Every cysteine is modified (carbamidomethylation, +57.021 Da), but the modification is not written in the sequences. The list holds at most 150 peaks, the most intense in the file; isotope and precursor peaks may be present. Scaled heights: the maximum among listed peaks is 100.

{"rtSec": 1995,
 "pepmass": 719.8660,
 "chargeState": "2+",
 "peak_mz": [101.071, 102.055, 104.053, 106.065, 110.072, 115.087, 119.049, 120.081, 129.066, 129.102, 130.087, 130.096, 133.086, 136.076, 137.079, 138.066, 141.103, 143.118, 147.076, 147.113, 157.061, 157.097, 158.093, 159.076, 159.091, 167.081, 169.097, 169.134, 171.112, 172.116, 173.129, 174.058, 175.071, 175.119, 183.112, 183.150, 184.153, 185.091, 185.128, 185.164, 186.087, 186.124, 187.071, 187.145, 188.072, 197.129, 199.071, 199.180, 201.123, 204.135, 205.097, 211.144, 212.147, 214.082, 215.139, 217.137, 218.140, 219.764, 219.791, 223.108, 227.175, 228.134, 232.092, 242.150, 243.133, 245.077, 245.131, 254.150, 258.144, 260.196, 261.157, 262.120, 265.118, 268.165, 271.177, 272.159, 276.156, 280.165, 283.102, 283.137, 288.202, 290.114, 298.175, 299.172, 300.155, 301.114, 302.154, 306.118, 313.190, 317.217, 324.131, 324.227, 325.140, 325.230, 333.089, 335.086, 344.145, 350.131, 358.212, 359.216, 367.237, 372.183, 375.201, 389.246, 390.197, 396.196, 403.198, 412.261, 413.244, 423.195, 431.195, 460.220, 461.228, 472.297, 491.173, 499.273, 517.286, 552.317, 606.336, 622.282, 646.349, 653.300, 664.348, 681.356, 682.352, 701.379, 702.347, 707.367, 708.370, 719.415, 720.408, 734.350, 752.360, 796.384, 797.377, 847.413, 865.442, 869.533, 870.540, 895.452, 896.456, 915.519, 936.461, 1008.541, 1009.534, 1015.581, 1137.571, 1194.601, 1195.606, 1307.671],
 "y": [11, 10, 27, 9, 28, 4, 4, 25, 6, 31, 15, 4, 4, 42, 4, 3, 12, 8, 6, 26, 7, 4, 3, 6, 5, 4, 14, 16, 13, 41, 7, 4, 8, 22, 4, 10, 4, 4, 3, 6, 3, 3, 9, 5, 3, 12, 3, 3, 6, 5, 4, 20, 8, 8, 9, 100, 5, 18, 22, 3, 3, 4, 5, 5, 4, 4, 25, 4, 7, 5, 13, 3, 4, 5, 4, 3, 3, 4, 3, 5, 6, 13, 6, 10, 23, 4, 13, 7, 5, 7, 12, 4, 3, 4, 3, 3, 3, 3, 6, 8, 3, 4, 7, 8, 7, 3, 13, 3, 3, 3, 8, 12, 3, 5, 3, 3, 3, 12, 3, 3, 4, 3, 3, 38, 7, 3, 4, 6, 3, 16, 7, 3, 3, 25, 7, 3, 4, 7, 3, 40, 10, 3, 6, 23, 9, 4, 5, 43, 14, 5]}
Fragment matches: y1 +R at 175.12; y2 +I at 288.20; y3 +T at 389.25; y4 +Y at 552.32; y5 +E at 681.36; y6 +D at 796.38; y7 +V at 895.45; y8 +I at 1008.54; y9 +E at 1137.57; y10 +G at 1194.60; y11 +L at 1307.67; b2 +ML at 245.13; b3 +G at 302.15; b4 +E at 431.20; y1-NH3 at 158.09; y2-NH3 at 271.18; a2 at 217.14; a4 at 403.20; internal LGE at 300.16; internal VDE at 344.15; imm. E at 102.06; imm. M at 104.05; imm. Y at 136.08; imm. Y M+1 at 137.08; a2 M+1 at 218.14; y7 M+1 at 896.46; y10 M+1 at 1195.61
Possible sequences:
#1 MLGEIVDEYTIR | 99%
Theoretical neutral mass: 1437.7174 Da | Mass error: +0.1 ppm | Cleavages seen: 11 of 11 | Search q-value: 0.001 | Protein: 26S proteasome regulatory subunit RPN11, putative (PF3D7_1368100, Q8ID28) | Measured neutral mass: 1437.717 Da | Cleavage: one end was not made by the enzyme | Order not shown by the fragments: none

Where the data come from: Organism(s): Plasmodium falciparum 3D7. Parasite lysates (NP-40) immunoprecipitated with Myc-Trap beads; eluates stacked on SDS-PAGE, in-gel trypsin digestion; LC-MS/MS on Q Exactive HF with HCD fragmentation. Sample details: genotype: episomal PfRbx1-myc expression; treatment: Myc-Trap immunoprecipitation; extract: anti-Myc immunoprecipitate eluate. The proteins underwent trypsin digestion. Instrument: Q Exactive HF, HCD.